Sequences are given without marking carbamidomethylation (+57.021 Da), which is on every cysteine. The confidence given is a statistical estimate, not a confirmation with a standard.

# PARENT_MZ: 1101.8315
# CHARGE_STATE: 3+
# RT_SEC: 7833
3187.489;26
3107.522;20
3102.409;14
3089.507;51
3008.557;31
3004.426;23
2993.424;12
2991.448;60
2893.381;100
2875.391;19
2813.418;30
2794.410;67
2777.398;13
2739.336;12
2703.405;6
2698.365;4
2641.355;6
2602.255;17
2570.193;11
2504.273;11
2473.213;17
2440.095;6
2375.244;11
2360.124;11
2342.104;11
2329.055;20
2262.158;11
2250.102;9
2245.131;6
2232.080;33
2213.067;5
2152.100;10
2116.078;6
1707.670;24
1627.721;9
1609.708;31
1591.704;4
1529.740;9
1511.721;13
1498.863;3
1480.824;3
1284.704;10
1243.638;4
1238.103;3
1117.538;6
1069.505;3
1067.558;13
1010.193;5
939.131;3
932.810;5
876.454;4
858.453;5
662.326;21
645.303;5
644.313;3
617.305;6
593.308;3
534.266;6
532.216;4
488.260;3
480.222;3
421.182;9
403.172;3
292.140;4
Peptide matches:
1) LT[Phospho]PGHELQPLALIDARPCSRAS[Phospho]S[Phospho]LMSSR, about even
2) LT[Phospho]PGHELQPLALIDARPCS[Phospho]RASS[Phospho]LMSSR, less likely
These differ only in where the modification sits.
Observed mass: 3302.473 Da
Peaks accounted for (first sequence):
480.222 → y4
488.260 → b5-H3PO4
593.308 → y5
617.305 → b6-H3PO4
662.326 → y6-H3PO4
858.453 → b8-H3PO4
1480.824 → b14-H3PO4
1627.721 → y14-H3PO4
1707.670 → y14-H2O
2250.102 → y20-H3PO4
2360.124 → b21-NH3

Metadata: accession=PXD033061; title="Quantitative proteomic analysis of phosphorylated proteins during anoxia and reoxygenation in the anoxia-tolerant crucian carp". The sample was taken from Carassius carassius. The sample: material: brain; extract: phosphopeptides (TiO2 enrichment). Proteolysis: trypsin. Acquisition was done on Q Exactive.